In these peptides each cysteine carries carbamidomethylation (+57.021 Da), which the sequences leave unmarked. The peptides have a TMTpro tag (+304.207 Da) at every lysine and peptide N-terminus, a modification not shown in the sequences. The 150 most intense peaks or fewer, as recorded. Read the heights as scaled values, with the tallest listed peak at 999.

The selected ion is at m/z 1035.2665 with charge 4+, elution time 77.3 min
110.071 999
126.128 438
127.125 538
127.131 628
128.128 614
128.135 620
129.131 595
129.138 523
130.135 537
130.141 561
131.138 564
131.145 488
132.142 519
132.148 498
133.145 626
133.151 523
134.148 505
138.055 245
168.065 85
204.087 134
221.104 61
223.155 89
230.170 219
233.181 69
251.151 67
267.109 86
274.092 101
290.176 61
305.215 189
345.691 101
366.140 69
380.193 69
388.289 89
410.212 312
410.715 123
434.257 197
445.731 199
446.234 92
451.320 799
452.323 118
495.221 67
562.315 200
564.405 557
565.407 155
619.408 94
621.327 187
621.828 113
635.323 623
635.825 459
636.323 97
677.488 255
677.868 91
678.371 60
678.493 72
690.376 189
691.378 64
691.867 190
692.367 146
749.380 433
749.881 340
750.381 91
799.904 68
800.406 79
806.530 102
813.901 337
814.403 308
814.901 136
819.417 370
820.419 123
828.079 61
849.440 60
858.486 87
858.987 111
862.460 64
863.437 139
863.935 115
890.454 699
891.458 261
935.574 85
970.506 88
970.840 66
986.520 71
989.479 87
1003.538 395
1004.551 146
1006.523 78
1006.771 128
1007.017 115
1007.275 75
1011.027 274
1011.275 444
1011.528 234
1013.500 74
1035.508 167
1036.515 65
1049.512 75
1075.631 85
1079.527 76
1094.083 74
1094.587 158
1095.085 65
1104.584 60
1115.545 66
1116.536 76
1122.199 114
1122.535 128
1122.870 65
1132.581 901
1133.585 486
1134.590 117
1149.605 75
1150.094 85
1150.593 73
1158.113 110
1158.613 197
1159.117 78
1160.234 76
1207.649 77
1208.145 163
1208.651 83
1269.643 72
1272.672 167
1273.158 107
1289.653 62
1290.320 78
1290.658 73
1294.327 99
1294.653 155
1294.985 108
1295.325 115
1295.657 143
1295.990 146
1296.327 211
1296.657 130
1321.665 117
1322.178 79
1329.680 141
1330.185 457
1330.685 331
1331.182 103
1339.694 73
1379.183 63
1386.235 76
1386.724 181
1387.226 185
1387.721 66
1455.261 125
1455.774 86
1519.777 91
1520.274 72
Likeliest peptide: EQQEAIEHIDEVQNEIDRLNEQAS(ph)EEILK - confident, 99%
Monoisotopic mass: 4137.0400 Da
Explained intensity: 70%
Backbone bonds with an ion: 17 of 28
Source protein: Protein SET (SET, Q01105)
Species: Homo sapiens
Order not shown by the fragments: Q13-S24
Peak annotations: 110.071 imm(H), 126.128 reporter ion, 127.125 reporter ion, 127.131 reporter ion, 128.128 reporter ion, 128.135 reporter ion, 129.131 reporter ion, 129.138 reporter ion, 130.135 reporter ion, 130.141 reporter ion, 131.138 reporter ion, 131.145 reporter ion, 132.142 reporter ion, 132.148 reporter ion, 133.145 reporter ion, 133.151 reporter ion, 134.148 reporter ion, 223.155 internal-HI-28, 251.151 internal-HI, 267.109 internal-EH, 305.215 intact tag, 380.193 internal-IEH, 434.257 b(1), 451.320 y(1), 452.323 y(1) iso1, 495.221 internal-EHID, 562.315 b(2), 564.405 y(2), 565.407 y(2) iso1, 635.323 b(8)(2+), 635.825 b(8)(2+) iso1, 636.323 b(8)(2+) iso2, 677.488 y(3), 678.493 y(3) iso1, 690.376 b(3), 691.378 b(3) iso1, 691.867 b(9)(2+), 692.367 b(9)(2+) iso1, 749.380 b(10)(2+), 749.881 b(10)(2+) iso1, 750.381 b(10)(2+) iso2, 806.530 y(4), 813.901 b(11)(2+), 814.403 b(11)(2+) iso1, 814.901 b(11)(2+) iso2, 819.417 b(4), 820.419 b(4) iso1, 858.486 y(12)-98(2+), 858.987 y(12)-98(2+) iso1, 862.460 a(5), 863.437 b(12)(2+), 863.935 b(12)(2+) iso1, 890.454 b(5), 891.458 b(5) iso1, 935.574 y(5), 986.520 b(6)-17, 1003.538 b(6), 1075.631 y(7)-98, 1094.083 y(16)-98(2+), 1094.587 y(16)-98(2+) iso1, 1095.085 y(16)-98(2+) iso2, 1104.584 a(7), 1115.545 b(7)-17, 1132.581 b(7), 1133.585 b(7) iso1, 1134.590 b(7) iso2, 1158.113 y(17)-98(2+), 1158.613 y(17)-98(2+) iso1, 1159.117 y(17)-98(2+) iso2, 1207.649 y(18)-98(2+), 1208.145 y(18)-98(2+) iso1, 1208.651 y(18)-98(2+) iso2, 1269.643 b(8), 1329.680 y(20)-98(2+), 1386.235 y(21)-98(2+)

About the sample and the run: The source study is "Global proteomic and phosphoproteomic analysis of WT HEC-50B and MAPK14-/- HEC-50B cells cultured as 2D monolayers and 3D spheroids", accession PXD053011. The material is from Homo sapiens. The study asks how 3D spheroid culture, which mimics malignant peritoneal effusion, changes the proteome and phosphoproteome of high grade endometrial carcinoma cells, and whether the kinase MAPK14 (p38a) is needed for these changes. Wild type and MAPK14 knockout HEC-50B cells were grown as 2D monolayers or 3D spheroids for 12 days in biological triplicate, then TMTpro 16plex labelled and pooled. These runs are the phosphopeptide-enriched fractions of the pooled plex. Sample conditions: strain: HEC-50B; material: cells; time: 12 days culture; extract: phosphopeptides (Fe-NTA enrichment); mixed conditions: wild type and MAPK14 knockout, 2D monolayer and 3D spheroid; fraction: 3. Proteolysis was carried out with trypsin. Mass spectrometer: Orbitrap Exploris 480. Fragmentation method: HCD.